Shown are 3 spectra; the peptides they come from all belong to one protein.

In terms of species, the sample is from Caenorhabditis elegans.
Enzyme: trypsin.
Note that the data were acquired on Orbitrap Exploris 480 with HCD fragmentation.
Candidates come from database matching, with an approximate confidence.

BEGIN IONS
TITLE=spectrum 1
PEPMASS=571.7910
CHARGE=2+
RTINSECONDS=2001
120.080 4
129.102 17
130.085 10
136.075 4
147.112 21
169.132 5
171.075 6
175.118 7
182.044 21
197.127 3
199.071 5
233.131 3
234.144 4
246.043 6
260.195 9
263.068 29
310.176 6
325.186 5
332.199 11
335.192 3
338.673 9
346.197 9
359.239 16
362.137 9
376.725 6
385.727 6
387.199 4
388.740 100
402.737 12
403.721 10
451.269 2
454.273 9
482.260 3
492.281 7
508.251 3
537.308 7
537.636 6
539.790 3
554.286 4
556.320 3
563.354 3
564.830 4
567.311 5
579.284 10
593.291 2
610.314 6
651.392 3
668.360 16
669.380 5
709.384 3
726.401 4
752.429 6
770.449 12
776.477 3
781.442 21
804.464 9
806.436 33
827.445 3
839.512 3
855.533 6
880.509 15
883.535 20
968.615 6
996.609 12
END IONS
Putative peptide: DM[Oxidation]VLTGSLYK
Reliability: confident
What each peak is: [(129.102, "y1-H2O+"), (130.085, "y1-NH3+"), (136.075, "imm(Y)"), (147.112, "y1+"), (199.071, "b2-CH4SO+"), (263.068, "b2+"), (310.176, "y2+"), (362.137, "b3+"), (492.281, "y4-H2O+"), (539.790, "p-CH4SO++"), (567.311, "y5+"), (668.360, "y6+"), (781.442, "y7+"), (880.509, "y8+")]

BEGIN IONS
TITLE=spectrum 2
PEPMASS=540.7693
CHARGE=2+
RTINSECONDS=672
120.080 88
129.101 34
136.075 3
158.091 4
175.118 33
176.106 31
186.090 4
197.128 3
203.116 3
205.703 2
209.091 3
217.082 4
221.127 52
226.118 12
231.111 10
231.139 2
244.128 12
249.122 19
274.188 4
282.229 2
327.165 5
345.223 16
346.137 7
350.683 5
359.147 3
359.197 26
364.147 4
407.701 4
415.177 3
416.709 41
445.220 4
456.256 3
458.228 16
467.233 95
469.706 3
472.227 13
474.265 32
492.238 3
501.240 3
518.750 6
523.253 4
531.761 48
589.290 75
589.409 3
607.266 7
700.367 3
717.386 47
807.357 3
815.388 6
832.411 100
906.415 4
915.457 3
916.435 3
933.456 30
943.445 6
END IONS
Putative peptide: FTDKDEAVR
Reliability: confident
What each peak is: [(120.080, "imm(F)"), (158.091, "y1-NH3+"), (175.118, "y1+"), (217.082, "internal TD"), (221.127, "a2+"), (231.111, "b2-H2O+"), (244.128, "internal DK"), (249.122, "b2+"), (274.188, "y2+"), (345.223, "y3+"), (346.137, "b3-H2O+"), (350.683, "y6-NH3++"), (359.197, "y6++"), (364.147, "b3+"), (407.701, "y7-H2O++"), (415.177, "internal DEAV"), (416.709, "y7++"), (456.256, "y4-H2O+"), (458.228, "y8-H2O++"), (467.233, "y8++"), (474.265, "y4+"), (492.238, "b4+"), (531.761, "p-H2O++"), (589.290, "y5+"), (607.266, "b5+"), (717.386, "y6+"), (815.388, "y7-NH3+"), (832.411, "y7+"), (906.415, "b8+"), (915.457, "y8-H2O+"), (916.435, "y8-NH3+"), (933.456, "y8+")]

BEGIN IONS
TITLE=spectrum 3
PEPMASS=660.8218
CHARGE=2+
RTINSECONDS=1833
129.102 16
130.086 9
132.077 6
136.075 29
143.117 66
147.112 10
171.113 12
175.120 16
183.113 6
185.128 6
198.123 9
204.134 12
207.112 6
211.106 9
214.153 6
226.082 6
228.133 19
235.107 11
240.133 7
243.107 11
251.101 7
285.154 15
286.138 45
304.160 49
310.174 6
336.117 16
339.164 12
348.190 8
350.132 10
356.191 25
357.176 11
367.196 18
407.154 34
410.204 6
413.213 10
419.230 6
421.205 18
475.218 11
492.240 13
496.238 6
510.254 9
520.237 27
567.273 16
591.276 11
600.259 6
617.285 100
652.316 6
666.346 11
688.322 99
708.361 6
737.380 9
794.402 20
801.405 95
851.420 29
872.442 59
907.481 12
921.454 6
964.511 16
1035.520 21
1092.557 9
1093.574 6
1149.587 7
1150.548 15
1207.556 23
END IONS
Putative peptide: IGDYALAPTDER
Reliability: confident
What each peak is: [(136.075, "imm(Y)"), (143.117, "a2+"), (171.113, "b2+"), (175.120, "y1+"), (185.128, "internal AL"), (207.112, "internal YA-CO"), (235.107, "internal YA"), (286.138, "b3+"), (304.160, "y2+"), (336.117, "internal GDY"), (348.190, "internal YAL"), (350.132, "internal DYA"), (407.154, "internal GDYA"), (419.230, "internal YALA"), (492.240, "a5+"), (520.237, "b5+"), (600.259, "y5-NH3+"), (617.285, "y5+"), (652.316, "p-NH3++"), (688.322, "y6+"), (801.405, "b8+"), (872.442, "y8+"), (1035.520, "y9+"), (1150.548, "y10+"), (1207.556, "y11+")]

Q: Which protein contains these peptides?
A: Tudor domain-containing protein (ekl-1, Q19731).

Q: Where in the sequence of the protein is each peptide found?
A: IGDYALAPTDER (96-107), DMVLTGSLYK (481-490), FTDKDEAVR (585-593).

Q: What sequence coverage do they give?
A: A total of 31 of 606 residues (5%).